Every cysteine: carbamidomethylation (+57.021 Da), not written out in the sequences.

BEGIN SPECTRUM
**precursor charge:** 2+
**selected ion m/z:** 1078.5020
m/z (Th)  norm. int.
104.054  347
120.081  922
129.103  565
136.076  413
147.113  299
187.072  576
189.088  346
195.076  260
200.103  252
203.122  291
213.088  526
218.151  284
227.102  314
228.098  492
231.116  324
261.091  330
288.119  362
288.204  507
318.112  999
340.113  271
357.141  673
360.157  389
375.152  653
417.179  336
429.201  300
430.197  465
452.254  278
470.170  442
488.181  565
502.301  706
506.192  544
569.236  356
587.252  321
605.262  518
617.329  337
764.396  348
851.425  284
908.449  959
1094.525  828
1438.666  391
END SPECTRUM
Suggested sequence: STGEMVINTEWGSFDNQLK - 99%
Molecular formula: C93H142N24O33S
Theoretical neutral mass: 2154.9892 Da
Explained intensity: 75%
Bonds covered: 12 of 18
Organism: Neurospora crassa
Neutral mass: 2154.989 Da
Peak annotations: {"104.054": "Imm-M", "120.081": "Imm-F", "129.103": "y1-H2O", "147.113": "y1", "187.072": "internal-GE", "189.088": "b2", "203.122": "internal-MV-CO", "228.098": "b3-H2O", "231.116": "internal-MV", "261.091": "internal-EM", "288.119": "internal-TGE", "318.112": "internal-GEM", "357.141": "b4-H2O", "360.157": "internal-EMV", "375.152": "b4", "417.179": "internal-TEW", "488.181": "b5-H2O", "502.301": "y4", "506.192": "b5", "587.252": "b6-H2O", "605.262": "b6", "617.329": "y5", "764.396": "y6", "851.425": "y7", "908.449": "y8", "1094.525": "y9", "1438.666": "y12"}

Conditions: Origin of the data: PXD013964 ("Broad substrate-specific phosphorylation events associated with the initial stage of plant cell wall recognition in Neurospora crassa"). Taxonomy: Neurospora crassa. Sample details: strain: FGSC 2489; genotype: wild type; medium: Vogel's salts, pre-grown on 2% sucrose; treatment: cellobiose; dose: 0.5%; time: 2 minute. The protease here was trypsin. Data were collected on Q Exactive.